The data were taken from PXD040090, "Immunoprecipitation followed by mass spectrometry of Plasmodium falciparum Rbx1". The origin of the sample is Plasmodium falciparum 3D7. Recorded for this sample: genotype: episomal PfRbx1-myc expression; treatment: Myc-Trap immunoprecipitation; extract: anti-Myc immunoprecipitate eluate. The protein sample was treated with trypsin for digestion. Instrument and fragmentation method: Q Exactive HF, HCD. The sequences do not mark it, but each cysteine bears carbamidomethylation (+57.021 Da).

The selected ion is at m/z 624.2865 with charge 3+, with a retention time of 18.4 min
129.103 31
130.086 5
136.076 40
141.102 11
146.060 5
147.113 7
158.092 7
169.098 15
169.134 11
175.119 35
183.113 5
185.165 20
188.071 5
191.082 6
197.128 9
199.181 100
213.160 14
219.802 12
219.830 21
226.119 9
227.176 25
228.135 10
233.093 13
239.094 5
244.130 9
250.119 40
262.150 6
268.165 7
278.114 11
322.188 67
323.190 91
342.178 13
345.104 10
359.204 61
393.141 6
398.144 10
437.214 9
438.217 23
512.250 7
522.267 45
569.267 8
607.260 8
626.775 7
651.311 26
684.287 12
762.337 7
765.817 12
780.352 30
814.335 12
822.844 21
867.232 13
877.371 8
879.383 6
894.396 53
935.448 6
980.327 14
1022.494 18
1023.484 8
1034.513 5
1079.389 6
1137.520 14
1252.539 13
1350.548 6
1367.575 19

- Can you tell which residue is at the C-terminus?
  Arginine (R)

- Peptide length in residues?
  A total of 15 residues.

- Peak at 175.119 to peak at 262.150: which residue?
  Gap of 87.031 observed, consistent with residue mass 87.032 for serine (S).

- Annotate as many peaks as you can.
  175.119: y1, 262.150: y2, 359.204: y3, 522.267: y4, 651.311: y5, 780.352: y6, 894.396: y7, 1022.494: y8, 1137.520: y9, 569.267: y9 2+, 1252.539: y10, 626.775: y10 2+, 1367.575: y11, 684.287: y11 2+, 765.817: y12 2+, 822.844: y13 2+, 879.383: y14 2+, 227.176: b2, 158.092: y1-NH3, 342.178: y3-NH3, 762.337: y6-H2O, 877.371: y7-NH3, 1350.548: y11-NH3, 814.335: y13-NH3 2+, 199.181: a2, 228.135: int. IN, 244.130: int. DK, 250.119: int. NY-CO, 278.114: int. NY, 393.141: int. NYD, 136.076: Imm-Y

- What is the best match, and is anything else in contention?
  IINYDDDKNEEYPSR (0.99)

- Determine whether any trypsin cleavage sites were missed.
  1, on the C-terminal side of K8.

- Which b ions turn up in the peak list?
  b2.

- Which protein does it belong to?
  Uncharacterized protein (PF3D7_0402400, Q8I202), residues 77 to 91.